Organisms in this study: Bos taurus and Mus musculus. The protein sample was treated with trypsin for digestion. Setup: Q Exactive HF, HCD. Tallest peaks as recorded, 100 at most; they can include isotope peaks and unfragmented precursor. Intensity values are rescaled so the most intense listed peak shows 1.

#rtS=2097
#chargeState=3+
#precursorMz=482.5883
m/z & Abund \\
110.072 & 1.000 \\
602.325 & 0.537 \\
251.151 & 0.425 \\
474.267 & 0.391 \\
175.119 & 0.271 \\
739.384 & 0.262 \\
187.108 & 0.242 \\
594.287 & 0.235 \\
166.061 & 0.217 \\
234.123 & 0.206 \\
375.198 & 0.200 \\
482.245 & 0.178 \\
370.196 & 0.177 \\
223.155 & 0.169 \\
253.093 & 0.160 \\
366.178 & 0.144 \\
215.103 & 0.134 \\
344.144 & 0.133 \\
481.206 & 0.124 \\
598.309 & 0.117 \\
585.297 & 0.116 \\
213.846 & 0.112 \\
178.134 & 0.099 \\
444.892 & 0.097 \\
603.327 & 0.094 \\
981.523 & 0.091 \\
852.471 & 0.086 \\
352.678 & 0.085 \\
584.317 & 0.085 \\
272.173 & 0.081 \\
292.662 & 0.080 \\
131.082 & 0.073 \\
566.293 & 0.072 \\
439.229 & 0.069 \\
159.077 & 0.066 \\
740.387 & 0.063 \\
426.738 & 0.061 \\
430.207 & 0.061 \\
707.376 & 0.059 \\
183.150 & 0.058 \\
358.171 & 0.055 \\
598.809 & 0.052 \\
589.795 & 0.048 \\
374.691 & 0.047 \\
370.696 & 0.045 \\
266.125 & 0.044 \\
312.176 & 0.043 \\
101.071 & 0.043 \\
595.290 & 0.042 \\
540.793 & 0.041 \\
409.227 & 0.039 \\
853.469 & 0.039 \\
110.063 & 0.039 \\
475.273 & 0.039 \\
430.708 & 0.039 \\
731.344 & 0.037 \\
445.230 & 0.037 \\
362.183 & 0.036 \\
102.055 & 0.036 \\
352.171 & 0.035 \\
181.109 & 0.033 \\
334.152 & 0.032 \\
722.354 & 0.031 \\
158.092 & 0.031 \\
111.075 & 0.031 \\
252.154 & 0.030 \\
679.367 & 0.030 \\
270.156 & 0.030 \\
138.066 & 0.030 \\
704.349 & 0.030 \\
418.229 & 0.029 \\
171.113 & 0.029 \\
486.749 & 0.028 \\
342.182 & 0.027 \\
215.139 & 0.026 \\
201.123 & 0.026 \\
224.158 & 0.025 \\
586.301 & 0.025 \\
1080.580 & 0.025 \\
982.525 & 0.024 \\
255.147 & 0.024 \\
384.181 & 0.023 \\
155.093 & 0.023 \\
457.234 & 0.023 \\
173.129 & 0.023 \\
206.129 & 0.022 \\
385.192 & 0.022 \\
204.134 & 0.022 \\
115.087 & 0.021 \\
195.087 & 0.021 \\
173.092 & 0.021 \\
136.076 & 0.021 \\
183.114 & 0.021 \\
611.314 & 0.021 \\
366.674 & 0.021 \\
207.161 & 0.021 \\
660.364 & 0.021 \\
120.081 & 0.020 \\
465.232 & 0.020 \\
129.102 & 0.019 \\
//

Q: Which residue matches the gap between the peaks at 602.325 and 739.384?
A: They sit 137.059 apart, and that matches histidine (H) (residue mass 137.059).

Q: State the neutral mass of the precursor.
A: The m/z less the proton mass (1.00728), all multiplied by 3, is 1444.743 Da.

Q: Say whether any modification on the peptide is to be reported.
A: No reportable modification.

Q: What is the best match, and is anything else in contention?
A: LHDVELHQVAER - confident

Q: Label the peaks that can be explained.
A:
* 175.119 = y1
* 375.198 = y3
* 474.267 = y4
* 602.325 = y5
* 739.384 = y6
* 370.196 = y6 2+
* 852.471 = y7
* 426.738 = y7 2+
* 1080.580 = y9
* 540.793 = y9 2+
* 598.309 = y10 2+
* 444.892 = y11 3+
* 251.151 = b2
* 366.178 = b3
* 594.287 = b5
* 707.376 = b6
* 486.749 = b8 2+
* 158.092 = y1-NH3
* 358.171 = y3-NH3
* 584.317 = y5-H2O
* 585.297 = y5-NH3
* 292.662 = y5-H2O 2+
* 722.354 = y6-NH3
* 418.229 = y7-NH3 2+
* 589.795 = y10-NH3 2+
* 223.155 = a2
* 566.293 = a5
* 171.113 = internal VA
* 187.108 = internal DV-CO
* 215.103 = internal DV
* 253.093 = internal HD
* 266.125 = internal HQ
* 344.144 = internal DVE
* 481.206 = internal HDVE
* 101.071 = immonium Q
* 102.055 = immonium E
* 110.072 = immonium H
* 111.075 = immonium H isotope
* 224.158 = a2 isotope
* 252.154 = b2 isotope
* 370.696 = y6 2+ isotope
* 445.230 = y11 3+ isotope
* 475.273 = y4 isotope
* 586.301 = y5-NH3 isotope
* 595.290 = b5 isotope
* 598.809 = y10 2+ isotope
* 603.327 = y5 isotope
* 740.387 = y6 isotope
* 853.469 = y7 isotope